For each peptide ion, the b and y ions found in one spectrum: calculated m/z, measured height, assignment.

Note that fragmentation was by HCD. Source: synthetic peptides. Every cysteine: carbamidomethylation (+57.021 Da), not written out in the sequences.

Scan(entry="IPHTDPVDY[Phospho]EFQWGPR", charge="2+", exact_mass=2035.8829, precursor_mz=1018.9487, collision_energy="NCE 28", mass=np.array([175.119, 211.144, 329.193, 348.203, 449.251, 515.273, 564.278, 875.426, 913.880, 962.407, 1162.472, 1277.499, 1473.620, 1588.647, 1689.694, 1708.704, 1826.753]), i=np.array([3, 3, 8, 17, 3, 4, 34, 8, 100, 43, 17, 11, 53, 11, 11, 3, 4]), ion=["y1", "b2", "y3", "b3", "b4", "y4", "b5", "b8", "y14^2", "y15^2", "y8", "y9", "y11", "y12", "y13", "b13", "y14"])

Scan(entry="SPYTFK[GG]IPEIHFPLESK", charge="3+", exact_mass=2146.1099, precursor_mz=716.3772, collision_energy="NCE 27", mass=np.array([147.113, 185.092, 234.145, 348.155, 363.187, 429.229, 449.203, 485.771, 573.324, 589.298, 596.271, 598.819, 645.840, 655.361, 714.370, 720.393, 776.430, 787.904, 836.430, 838.409, 849.964, 857.452, 892.972, 900.488, 951.493, 957.493, 970.536, 982.020, 1001.009, 1030.546, 1099.578, 1177.589, 1196.631, 1290.673, 1309.715]), i=np.array([13, 43, 54, 34, 2, 24, 32, 28, 46, 7, 11, 93, 3, 74, 16, 49, 44, 15, 4, 21, 71, 33, 3, 100, 35, 22, 13, 69, 4, 4, 7, 10, 91, 5, 14]), ion=["y1", "b2", "y2", "b3", "y3", "y7^2", "b4", "y8^2", "y5", "b9^2", "b5", "y10^2", "b10^2", "y11^2", "b11^2", "y6", "y12^2", "b12^2", "b13^2", "b6", "y13^2", "y7", "b14^2", "y14^2", "b7", "b15^2", "y8", "y15^2", "b16^2", "y16^2", "y9", "b9", "y10", "b10", "y11"])

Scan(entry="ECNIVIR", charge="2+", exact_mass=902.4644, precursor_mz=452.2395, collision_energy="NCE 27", mass=np.array([175.119, 288.203, 290.081, 387.271, 387.718, 404.123, 500.355, 517.208, 614.398, 774.429]), i=np.array([25, 47, 11, 100, 6, 4, 25, 2, 74, 6]), ion=["y1", "y2", "b2", "y3", "y6^2", "b3", "y4", "b4", "y5", "y6"])

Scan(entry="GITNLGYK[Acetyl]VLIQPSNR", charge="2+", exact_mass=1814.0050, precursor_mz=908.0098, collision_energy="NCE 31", mass=np.array([171.113, 175.119, 272.160, 289.162, 376.194, 386.203, 473.247, 499.287, 556.309, 601.305, 714.389, 719.372, 827.473, 889.478, 926.542, 988.546, 1096.647, 1101.630, 1214.714, 1259.711, 1316.732, 1429.816, 1543.859, 1644.907]), i=np.array([9, 6, 5, 3, 3, 11, 100, 12, 3, 57, 36, 6, 53, 3, 47, 4, 37, 3, 1, 23, 81, 9, 3, 1]), ion=["b2", "y1", "b3", "y2", "y3", "b4", "y4", "b5", "b6", "y5", "y6", "b7", "y7", "b8", "y8", "b9", "y9", "b10", "b11", "y10", "y11", "y12", "y13", "y14"])

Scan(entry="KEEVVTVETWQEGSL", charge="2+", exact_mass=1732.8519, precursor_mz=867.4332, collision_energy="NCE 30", mass=np.array([132.102, 219.134, 258.145, 276.155, 387.187, 393.224, 405.198, 457.745, 486.256, 508.269, 533.257, 585.324, 686.372, 719.336, 729.859, 785.440, 820.384, 914.483, 949.426, 1015.531, 1201.610, 1329.668]), i=np.array([21, 41, 28, 11, 31, 3, 22, 4, 38, 4, 29, 100, 35, 19, 13, 69, 8, 40, 7, 41, 26, 14]), ion=["y1", "y2", "b2", "y3", "b3", "b7^2", "y4", "b8^2", "b4", "b9^2", "y5", "b5", "b6", "y6", "b12^2", "b7", "y7", "b8", "y8", "b9", "b10", "b11"])

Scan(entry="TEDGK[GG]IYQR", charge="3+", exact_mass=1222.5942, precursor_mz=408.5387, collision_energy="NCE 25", mass=np.array([175.119, 231.098, 233.624, 290.166, 303.178, 323.146, 346.124, 403.146, 411.235, 439.746, 466.241, 497.259, 561.781, 579.325, 645.284, 758.368]), i=np.array([13, 34, 5, 3, 26, 6, 4, 2, 8, 10, 100, 14, 3, 52, 8, 3]), ion=["y1", "b2", "y3^2", "y4^2", "y2", "b5^2", "b3", "b4", "y5^2", "y6^2", "y3", "y7^2", "y8^2", "y4", "b5", "b6"])

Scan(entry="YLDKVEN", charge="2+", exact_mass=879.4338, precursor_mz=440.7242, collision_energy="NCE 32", mass=np.array([133.061, 262.103, 277.155, 361.172, 392.182, 489.267, 604.294, 619.345, 717.378, 748.388]), i=np.array([42, 10, 15, 10, 4, 16, 100, 7, 45, 6]), ion=["y1", "y2", "b2", "y3", "b3", "y4", "y5", "b5", "y6", "b6"])

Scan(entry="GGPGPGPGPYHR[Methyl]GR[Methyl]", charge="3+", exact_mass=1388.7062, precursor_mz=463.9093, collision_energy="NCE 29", mass=np.array([212.103, 269.124, 366.177, 407.228, 435.738, 484.265, 512.775, 561.302, 589.812, 638.339]), i=np.array([5, 11, 1, 2, 2, 28, 24, 100, 79, 6]), ion=["b3", "b4", "b5", "y6^2", "y7^2", "y8^2", "y9^2", "y10^2", "y11^2", "y12^2"])

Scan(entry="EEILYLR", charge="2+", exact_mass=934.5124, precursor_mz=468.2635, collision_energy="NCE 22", mass=np.array([175.119, 259.092, 282.679, 288.203, 339.221, 372.177, 451.266, 564.350, 677.434, 806.477]), i=np.array([9, 22, 5, 35, 17, 6, 100, 73, 38, 2]), ion=["y1", "b2", "y4^2", "y2", "y5^2", "b3", "y3", "y4", "y5", "y6"])

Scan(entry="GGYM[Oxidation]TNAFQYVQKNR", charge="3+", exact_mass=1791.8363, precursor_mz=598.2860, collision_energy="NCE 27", mass=np.array([115.050, 175.119, 278.114, 289.162, 404.227, 417.257, 425.149, 468.257, 526.197, 541.791, 545.315, 577.309, 634.331, 644.384, 684.855, 758.372, 807.447, 839.904, 935.506]), i=np.array([2, 11, 31, 5, 10, 10, 10, 5, 3, 20, 15, 54, 54, 11, 100, 64, 16, 8, 7]), ion=["b2", "y1", "b3", "y2", "y6^2", "y3", "b4", "y7^2", "b5", "y8^2", "y4", "y9^2", "y10^2", "y5", "y11^2", "y12^2", "y6", "y13^2", "y7"])

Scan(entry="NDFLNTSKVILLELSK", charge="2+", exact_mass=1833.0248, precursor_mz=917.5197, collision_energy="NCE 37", mass=np.array([147.113, 230.077, 234.145, 347.229, 377.146, 476.271, 490.230, 589.356, 702.440, 815.524, 914.592, 1019.516, 1132.600, 1230.767, 1344.810]), i=np.array([23, 74, 55, 30, 100, 18, 7, 11, 13, 14, 15, 15, 11, 11, 8]), ion=["y1", "b2", "y2", "y3", "b3", "y4", "b4", "y5", "y6", "y7", "y8", "b9", "b10", "y11", "y12"])

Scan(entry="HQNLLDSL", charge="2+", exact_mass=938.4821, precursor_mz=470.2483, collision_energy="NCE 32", mass=np.array([110.071, 132.102, 219.134, 247.130, 266.125, 303.672, 334.161, 380.168, 404.701, 493.252, 606.336, 721.363, 808.395]), i=np.array([32, 56, 56, 4, 44, 3, 2, 51, 2, 100, 33, 56, 11]), ion=["Imm-H", "y1", "y2", "b4^2", "b2", "b5^2", "y3", "b3", "b7^2", "b4", "b5", "b6", "b7"])

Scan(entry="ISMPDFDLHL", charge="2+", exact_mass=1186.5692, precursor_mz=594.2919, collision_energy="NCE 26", mass=np.array([132.102, 201.123, 269.161, 332.164, 382.245, 428.714, 429.217, 494.234, 497.272, 644.340, 759.367, 856.420, 987.460, 1056.482, 1074.492]), i=np.array([2, 17, 7, 2, 6, 37, 10, 33, 2, 6, 5, 100, 15, 2, 21]), ion=["y1", "b2", "y2", "b3", "y3", "y7^2", "b4", "y8^2", "y4", "y5", "y6", "y7", "y8", "b9", "y9"])